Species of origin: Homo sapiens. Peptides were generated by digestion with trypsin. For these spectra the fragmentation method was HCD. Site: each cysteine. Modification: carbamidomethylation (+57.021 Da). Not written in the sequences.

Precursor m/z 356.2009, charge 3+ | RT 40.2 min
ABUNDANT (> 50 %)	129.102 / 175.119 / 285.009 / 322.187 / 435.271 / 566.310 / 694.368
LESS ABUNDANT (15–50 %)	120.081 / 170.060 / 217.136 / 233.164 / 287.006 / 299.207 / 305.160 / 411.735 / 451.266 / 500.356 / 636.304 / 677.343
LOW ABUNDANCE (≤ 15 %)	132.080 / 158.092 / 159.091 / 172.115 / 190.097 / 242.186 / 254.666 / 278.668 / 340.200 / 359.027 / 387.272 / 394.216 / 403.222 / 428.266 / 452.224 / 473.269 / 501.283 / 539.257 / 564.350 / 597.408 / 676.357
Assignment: MLKQMLFR 99%
Mods: none | Chemical formula: C48H83N13O10S2 | Monoisotopic mass: 1065.5827 Da | Precursor mass error: -1.7 ppm | Intensity explained: 53% | Cleavages seen: 6 of 7 | From protein: Proteasome subunit beta type-7 (PSMB7, Q99436) | Location: 125-132 | Protein's organism: Homo sapiens | Neutral mass: 1065.581 Da | Residues whose order the peaks leave open: M1-L2
Peak identities: [(120.081, "immonium F"), (158.092, "y1-NH3"), (175.119, "y1"), (217.136, "a2"), (242.186, "internal LK"), (305.160, "y2-NH3"), (322.187, "y2"), (403.222, "y6-NH3^2+"), (411.735, "y6^2+"), (435.271, "y3"), (501.283, "b4"), (566.310, "y4"), (677.343, "y5-NH3"), (694.368, "y5")]